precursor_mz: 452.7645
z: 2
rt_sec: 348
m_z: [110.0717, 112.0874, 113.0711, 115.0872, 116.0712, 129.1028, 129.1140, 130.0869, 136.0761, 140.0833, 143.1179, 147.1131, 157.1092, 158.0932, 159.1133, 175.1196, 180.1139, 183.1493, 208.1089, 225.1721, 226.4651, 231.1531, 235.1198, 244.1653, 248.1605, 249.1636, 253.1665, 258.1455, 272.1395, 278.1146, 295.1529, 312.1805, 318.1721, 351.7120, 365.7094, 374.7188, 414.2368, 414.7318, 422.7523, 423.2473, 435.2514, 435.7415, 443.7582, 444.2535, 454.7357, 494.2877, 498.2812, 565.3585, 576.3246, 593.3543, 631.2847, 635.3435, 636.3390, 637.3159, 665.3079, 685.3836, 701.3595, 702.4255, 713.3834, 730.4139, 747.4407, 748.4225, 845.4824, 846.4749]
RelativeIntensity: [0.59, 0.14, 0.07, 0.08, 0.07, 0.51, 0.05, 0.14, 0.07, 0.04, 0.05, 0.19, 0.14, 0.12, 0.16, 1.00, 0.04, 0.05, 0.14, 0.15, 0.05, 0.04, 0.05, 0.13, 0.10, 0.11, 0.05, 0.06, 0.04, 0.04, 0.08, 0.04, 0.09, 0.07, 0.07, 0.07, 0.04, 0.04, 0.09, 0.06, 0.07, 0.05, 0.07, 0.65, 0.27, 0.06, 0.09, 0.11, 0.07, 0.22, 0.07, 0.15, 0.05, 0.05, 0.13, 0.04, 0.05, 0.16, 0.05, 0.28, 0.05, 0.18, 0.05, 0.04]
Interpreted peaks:
175.12  y1 +R
312.18  y2 +H
498.28  y4 +SV
635.34  y5 +H
318.17  y5^2+
748.42  y6 +I
374.72  y6^2+
494.29  b4
593.35  b5 +V
730.41  b6 +H
365.71  b6^2+
157.11  y1-H2O
158.09  y1-NH3
295.15  y2-NH3
253.17  b2-NH3
576.32  b5-NH3
713.38  b6-NH3
129.11  a1
565.36  a5
443.76  precursor-H2O^2+
444.25  precursor-NH3^2+
110.07  imm. H
112.09  imm. R-NH3
Likeliest peptide: RIHSVHR [medium, 70%]; RLHSVHR [very low, 30%]

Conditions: The enzyme used for digestion was trypsin. Fragment ions were generated by HCD.